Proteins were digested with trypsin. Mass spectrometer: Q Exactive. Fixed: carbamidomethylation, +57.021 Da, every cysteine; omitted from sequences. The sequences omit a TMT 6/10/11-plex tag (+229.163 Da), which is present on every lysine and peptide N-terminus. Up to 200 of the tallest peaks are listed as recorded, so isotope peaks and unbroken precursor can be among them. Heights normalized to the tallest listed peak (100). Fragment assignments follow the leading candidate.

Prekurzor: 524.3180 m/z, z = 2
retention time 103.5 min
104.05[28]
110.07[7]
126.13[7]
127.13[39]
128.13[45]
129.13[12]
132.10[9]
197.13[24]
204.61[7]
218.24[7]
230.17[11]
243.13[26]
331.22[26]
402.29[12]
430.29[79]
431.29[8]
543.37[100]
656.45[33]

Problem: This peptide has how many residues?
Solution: It has 7 residues.

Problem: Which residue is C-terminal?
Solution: Leucine or isoleucine, L/I.

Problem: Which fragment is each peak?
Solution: 132.10 is y1 | 331.22 is b1 | 430.29 is b2 | 543.37 is b3 | 656.45 is b4 | 243.13 is y2-H2O | 402.29 is a2 | 104.05 is immonium M | 230.17 is intact tag | 126.13 is reporter | 127.13 is reporter | 128.13 is reporter | 129.13 is reporter | 431.29 is b2 isotope

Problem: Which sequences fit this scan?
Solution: TVLIMEL
Confidence: confident, 99%

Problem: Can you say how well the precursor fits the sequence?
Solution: Expected m/z 524.3197; deviation -3.3 ppm.

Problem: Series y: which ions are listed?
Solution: y1.